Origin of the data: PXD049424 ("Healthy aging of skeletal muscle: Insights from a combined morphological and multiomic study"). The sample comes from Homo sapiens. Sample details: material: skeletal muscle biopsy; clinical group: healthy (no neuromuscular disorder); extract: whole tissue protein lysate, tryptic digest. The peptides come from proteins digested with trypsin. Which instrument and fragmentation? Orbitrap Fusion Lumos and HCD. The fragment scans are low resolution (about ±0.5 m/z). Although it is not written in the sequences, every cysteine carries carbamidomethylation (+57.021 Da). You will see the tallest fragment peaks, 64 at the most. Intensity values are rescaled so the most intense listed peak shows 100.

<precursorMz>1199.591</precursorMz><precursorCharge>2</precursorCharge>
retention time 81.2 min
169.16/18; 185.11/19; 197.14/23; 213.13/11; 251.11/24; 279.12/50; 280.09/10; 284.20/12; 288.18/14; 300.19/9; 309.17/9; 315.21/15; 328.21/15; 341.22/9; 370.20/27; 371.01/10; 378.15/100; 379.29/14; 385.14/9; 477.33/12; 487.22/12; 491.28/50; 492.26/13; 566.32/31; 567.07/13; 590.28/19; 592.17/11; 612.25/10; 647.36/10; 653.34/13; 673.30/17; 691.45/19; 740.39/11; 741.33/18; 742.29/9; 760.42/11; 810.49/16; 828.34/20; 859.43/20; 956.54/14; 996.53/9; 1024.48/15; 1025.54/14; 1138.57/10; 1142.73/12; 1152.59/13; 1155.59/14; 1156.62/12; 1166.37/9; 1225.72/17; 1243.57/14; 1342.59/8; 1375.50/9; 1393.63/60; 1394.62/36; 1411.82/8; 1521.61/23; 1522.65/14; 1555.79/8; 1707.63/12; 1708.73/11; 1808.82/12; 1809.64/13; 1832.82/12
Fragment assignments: 378.15 [b3]; 1393.63 [y13]; 279.12 [b2]; 491.28 [b4]; 1394.62 [y13 13C]; 566.32 [y5]; 370.20 [y3]; 251.11 [a2]; 1521.61 [y14]; 859.43 [b7-H2O]; 691.45 [b6]; 590.28 [b5]; 673.30 [b6-H2O]; 379.29 [b3 13C]; 1522.65 [y14 13C]; 492.26 [b4 13C]; 1809.64 [y16 13C]; 653.34 [y6]; 1808.82 [y16]; 1832.82 [b16]; 371.01 [y3 13C]
Peptide call: DYVIVTWKPPNTTTESPVMGY
Confidence: 0.99
Runners-up: none in contention
Modified residues: none
Molecular formula: C110H164N24O34S
Monoisotopic mass: 2397.1562 Da
Explained intensity: 52%
Cleavages seen: 10 of 20
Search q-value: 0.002
Protein match: Myomesin-2 (MYOM2, P54296)
Protein's organism: Homo sapiens
Measured neutral mass: 2397.167 Da
Order taken from the database: D1-Y2, P9-E15, P17-V18, M19-Y21